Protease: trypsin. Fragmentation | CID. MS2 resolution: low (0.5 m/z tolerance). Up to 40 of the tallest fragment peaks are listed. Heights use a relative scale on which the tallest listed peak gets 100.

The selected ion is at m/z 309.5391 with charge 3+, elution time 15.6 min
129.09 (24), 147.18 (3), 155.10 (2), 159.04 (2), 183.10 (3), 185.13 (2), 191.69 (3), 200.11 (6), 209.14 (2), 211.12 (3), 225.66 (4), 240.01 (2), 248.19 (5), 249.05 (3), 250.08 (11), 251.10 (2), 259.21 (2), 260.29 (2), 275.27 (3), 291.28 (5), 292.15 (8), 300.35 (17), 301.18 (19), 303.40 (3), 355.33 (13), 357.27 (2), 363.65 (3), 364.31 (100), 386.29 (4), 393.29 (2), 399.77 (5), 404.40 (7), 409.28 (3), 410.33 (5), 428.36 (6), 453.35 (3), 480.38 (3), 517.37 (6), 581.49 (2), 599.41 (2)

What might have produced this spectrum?
* AKPLLEKK: 0.99

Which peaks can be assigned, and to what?
y1 = 147.18 | y2 = 275.27 | y3 = 404.40 | y4 = 517.37 | y4^2 = 259.21 | y6^2 = 364.31 | y7^2 = 428.36 | b2 = 200.11 | b4 = 410.33 | y1-18 = 129.09 | y3-18 = 386.29 | y4-18^2 = 250.08 | y6-18^2 = 355.33